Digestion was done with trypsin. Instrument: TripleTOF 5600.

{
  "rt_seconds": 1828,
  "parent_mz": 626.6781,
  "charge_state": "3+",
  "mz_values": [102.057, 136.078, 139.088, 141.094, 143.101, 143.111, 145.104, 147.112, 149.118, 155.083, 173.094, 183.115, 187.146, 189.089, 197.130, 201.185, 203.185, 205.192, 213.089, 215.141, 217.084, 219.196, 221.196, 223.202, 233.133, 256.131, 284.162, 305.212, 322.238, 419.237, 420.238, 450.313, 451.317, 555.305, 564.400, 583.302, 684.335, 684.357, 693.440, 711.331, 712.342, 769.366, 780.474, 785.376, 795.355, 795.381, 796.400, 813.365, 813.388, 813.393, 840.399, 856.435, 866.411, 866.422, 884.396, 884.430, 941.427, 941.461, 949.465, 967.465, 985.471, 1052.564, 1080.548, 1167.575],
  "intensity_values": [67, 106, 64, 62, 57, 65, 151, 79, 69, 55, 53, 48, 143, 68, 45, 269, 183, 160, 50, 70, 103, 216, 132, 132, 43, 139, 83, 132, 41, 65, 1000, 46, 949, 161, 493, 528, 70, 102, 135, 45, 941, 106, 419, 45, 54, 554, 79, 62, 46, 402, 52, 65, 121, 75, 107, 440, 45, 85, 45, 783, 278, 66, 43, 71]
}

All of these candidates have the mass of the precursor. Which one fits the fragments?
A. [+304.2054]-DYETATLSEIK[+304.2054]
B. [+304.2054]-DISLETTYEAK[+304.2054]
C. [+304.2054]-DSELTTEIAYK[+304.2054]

A, that is, [+304.2054]-DYETATLSEIK[+304.2054].

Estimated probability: 99%
Ions assigned: [(136.078, "imm Y"), (305.212, "tag ion"), (420.238, "b1"), (451.317, "y1"), (555.305, "a2"), (564.400, "y2"), (583.302, "b2"), (693.440, "y3"), (712.342, "b3"), (780.474, "y4"), (795.381, "b4-H2O"), (813.393, "b4"), (856.435, "a5"), (866.422, "b5-H2O"), (884.430, "b5"), (967.465, "b6-H2O"), (985.471, "b6"), (1080.548, "b7-H2O"), (1167.575, "b8-H2O")]